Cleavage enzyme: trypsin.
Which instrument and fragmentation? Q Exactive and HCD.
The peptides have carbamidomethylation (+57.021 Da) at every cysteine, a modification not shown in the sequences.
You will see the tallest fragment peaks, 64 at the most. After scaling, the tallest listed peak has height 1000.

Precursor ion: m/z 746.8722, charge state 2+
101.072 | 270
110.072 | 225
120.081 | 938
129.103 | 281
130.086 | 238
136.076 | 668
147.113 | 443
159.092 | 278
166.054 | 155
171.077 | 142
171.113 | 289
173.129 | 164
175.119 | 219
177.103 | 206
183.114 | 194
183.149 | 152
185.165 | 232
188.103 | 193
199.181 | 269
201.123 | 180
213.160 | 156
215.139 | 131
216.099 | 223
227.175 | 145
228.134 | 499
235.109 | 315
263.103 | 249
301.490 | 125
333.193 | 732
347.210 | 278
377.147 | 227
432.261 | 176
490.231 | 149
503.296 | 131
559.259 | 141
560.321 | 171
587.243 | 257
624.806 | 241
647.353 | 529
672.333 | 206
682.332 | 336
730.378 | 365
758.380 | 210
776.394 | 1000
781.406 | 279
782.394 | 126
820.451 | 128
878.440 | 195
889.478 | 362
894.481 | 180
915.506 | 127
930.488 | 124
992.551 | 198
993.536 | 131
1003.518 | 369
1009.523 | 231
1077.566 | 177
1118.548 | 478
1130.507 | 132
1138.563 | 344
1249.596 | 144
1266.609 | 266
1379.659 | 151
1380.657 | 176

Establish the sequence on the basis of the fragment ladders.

For precursor m/z 746.8722 and charge 2+: neutral mass 1491.730 Da.

Starting from water plus a proton (19.018), the y series reads from the C-terminus:
y1 147.113: +128.095 = K
y2 333.193: +186.080 = W
y3 432.261: +99.068 = V
y4 503.296: +71.035 = A
y5 560.321: +57.025 = G
y6 647.353: +87.032 = S
y7 776.394: +129.041 = E
y8 889.478: +113.084 = L/I
y9 1003.518: +114.040 = N
y10 1118.548: +115.030 = D
y(n) 1379.659: +261.111 = a gap that could be F + N
End of the y ladder to MH+: 113.08 = L/I

The b-ion series, read from the N-terminus, with a start of 1.007 (one proton):
b2 171.113: +170.106 = a gap that could be A + V, or G + L/I
b3 228.134: +57.021 = G
b5 490.231: +262.097 = a gap that could be D + F, or M + M

b 171.113 plus y 1379.659 differs from the neutral mass plus two protons by 57.03 = G
b 228.134 plus y 1118.548 differs from the neutral mass plus two protons by 147.06 = F

This spectrum was matched to LGGFDNIESGAVWK, which has a computed mass of 1491.736 Da. The mass differences alone cannot distinguish L from I.

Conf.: 0.99
Matched peaks: imm. F = 120.081; y1-H2O = 129.103; y1-NH3 = 130.086; y1 = 147.113; imm. W = 159.092; b2 = 171.113; internal SGA = 216.099; b3 = 228.134; internal FD-CO = 235.109; internal FD = 263.103; y2 = 333.193; internal FDN = 377.147; y3 = 432.261; b5 = 490.231; y4 = 503.296; y5 = 560.321; b6-NH3 = 587.243; y6 = 647.353; y7-H2O = 758.380; y7 = 776.394; y8 = 889.478; y9 = 1003.518; y10 = 1118.548; y13 = 1379.659; y13 M+1 = 1380.657